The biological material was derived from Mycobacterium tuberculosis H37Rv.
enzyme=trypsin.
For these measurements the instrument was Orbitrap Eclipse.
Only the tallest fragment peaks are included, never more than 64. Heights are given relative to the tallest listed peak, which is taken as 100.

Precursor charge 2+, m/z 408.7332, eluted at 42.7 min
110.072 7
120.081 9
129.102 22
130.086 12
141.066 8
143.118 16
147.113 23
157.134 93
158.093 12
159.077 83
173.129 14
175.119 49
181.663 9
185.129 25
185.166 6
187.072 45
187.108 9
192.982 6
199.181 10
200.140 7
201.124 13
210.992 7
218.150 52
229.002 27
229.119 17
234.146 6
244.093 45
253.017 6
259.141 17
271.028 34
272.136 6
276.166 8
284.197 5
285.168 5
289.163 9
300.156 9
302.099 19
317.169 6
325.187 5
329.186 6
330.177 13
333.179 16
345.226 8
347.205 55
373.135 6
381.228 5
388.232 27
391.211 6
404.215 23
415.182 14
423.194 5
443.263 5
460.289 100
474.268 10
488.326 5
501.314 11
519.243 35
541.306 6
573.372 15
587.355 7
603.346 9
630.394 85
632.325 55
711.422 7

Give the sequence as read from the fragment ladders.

A precursor at m/z 408.7332 with charge 2+ means a neutral mass of 815.452 Da.

y ladder, read from the C-terminal end, beginning with water plus a proton (19.018):
y1 175.119: +156.101 = R
y2 276.166: +101.047 = T
y3 347.205: +71.039 = A
y4 460.289: +113.084 = L/I
y5 573.372: +113.083 = L/I
y6 630.394: +57.022 = G
Interval from the last y ion to the full peptide (MH+): 186.07 = tentatively W, or A + D, or E + G, order unknown

b fragments, read from the N-terminus, starting with one proton (1.007):
b 187.072: +186.065 = tentatively W, or A + D, or E + G, order unknown
b 244.093: +57.021 = G

Reading, N- to C-terminus: [186.065]GLLATR (unresolved stretches are given as masses). Leu and Ile weigh the same, so both are written L.

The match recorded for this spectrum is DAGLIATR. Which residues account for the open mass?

DA weighs 186.064, for the gap of 186.065.
The whole peptide comes to 815.450 Da, against 815.452 measured.

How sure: 99%
Peaks accounted for: 175.119 -> y1+ | 276.166 -> y2+ | 347.205 -> y3+ | 460.289 -> y4+ | 573.372 -> y5+ | 630.394 -> y6+ | 187.072 -> b2+ | 244.093 -> b3+ | 158.093 -> y1-NH3+ | 259.141 -> y2-NH3+ | 330.177 -> y3-NH3+ | 443.263 -> y4-NH3+ | 159.077 -> a2+ | 284.197 -> int GLI
Another precursor seems to contribute: ALLDADAK, 2+, precursor 408.73. Ions: 147.113 -> y1+ | 185.129 -> b2+ | 218.150 -> y2+ | 333.179 -> y3+ | 404.215 -> y4+ | 519.243 -> y5+ | 632.325 -> y6+